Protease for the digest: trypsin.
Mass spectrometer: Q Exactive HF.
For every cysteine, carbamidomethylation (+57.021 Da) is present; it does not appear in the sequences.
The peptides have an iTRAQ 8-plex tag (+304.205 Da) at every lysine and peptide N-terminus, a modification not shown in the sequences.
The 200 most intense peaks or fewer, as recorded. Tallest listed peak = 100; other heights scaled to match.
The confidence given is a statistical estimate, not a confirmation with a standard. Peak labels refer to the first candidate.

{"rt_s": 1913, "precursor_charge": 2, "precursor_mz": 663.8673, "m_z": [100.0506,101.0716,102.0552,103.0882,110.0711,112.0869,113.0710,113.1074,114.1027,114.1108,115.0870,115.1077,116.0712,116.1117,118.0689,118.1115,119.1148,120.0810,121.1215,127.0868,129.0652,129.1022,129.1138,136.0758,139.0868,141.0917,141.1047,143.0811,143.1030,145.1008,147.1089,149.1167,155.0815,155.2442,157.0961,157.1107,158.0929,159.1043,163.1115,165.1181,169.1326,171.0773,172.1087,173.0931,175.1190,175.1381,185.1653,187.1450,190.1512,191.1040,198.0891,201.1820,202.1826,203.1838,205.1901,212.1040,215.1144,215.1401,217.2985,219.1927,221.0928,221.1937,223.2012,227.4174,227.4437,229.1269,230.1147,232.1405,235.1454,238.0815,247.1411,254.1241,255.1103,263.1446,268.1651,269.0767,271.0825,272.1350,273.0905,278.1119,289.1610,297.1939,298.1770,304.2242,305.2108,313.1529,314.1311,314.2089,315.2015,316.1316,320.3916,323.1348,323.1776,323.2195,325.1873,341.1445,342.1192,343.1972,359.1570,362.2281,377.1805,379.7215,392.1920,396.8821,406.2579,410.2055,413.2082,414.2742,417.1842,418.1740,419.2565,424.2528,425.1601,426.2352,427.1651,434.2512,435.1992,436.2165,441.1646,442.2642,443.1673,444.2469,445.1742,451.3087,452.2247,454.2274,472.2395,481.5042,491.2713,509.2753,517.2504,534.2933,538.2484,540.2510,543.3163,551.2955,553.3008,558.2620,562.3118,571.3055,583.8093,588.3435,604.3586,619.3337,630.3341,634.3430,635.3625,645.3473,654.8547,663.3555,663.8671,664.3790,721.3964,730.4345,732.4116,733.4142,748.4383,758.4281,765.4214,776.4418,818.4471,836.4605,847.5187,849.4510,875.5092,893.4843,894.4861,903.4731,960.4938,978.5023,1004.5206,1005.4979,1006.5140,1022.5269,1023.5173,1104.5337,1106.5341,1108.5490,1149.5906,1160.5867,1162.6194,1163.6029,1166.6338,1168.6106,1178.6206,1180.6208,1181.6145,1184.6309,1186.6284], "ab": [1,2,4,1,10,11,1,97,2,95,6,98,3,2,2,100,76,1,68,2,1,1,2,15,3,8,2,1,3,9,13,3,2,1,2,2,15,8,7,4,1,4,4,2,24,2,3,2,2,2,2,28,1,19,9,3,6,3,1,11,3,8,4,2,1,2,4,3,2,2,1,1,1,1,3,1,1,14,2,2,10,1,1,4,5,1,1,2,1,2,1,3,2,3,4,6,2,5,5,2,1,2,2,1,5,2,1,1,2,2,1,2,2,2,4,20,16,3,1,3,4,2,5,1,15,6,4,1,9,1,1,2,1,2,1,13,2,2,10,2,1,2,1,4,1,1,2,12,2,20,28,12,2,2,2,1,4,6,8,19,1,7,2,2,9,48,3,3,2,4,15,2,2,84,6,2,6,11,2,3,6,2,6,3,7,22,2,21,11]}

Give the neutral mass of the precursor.
1325.720 Da, i.e. (m/z − 1.00728) × 2.

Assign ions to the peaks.
| m/z | ion |
|---|---|
| 175.1190 | y1 |
| 232.1405 | y2 |
| 289.1610 | y3 |
| 452.2247 | y4 |
| 551.2955 | y5 |
| 765.4214 | y7 |
| 836.4605 | y8 |
| 893.4843 | y9 |
| 434.2512 | b1 |
| 491.2713 | b2 |
| 562.3118 | b3 |
| 776.4418 | b5 |
| 875.5092 | b6 |
| 158.0929 | y1-NH3 |
| 215.1144 | y2-NH3 |
| 272.1350 | y3-NH3 |
| 435.1992 | y4-NH3 |
| 818.4471 | y8-H2O |
| 645.3473 | b4-H2O |
| 758.4281 | b5-H2O |
| 406.2579 | a1 |
| 847.5187 | a6 |
| 654.8547 | precursor-H2O^2 |
| 663.8671 | precursor^2 |
| 212.1040 | int. GAT-H2O |
| 230.1147 | int. GAT |
| 278.1119 | int. YGG |
| 314.2089 | int. TLV |
| 343.1972 | int. GATL |
| 377.1805 | int. VYGG |
| 102.0552 | immonium E |
| 112.0869 | immonium R-NH3 |
| 129.1138 | immonium R |
| 136.0758 | immonium Y |
| 305.2108 | tag ion |
| 113.1074 | reporter ion |
| 114.1027 | reporter ion |
| 114.1108 | reporter ion |
| 115.1077 | reporter ion |
| 116.1117 | reporter ion |
| 118.1115 | reporter ion |
| 119.1148 | reporter ion |
| 121.1215 | reporter ion |
| 894.4861 | y9+i |

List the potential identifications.
EGATLVYGGR
Confidence: 0.99
Runners-up: none found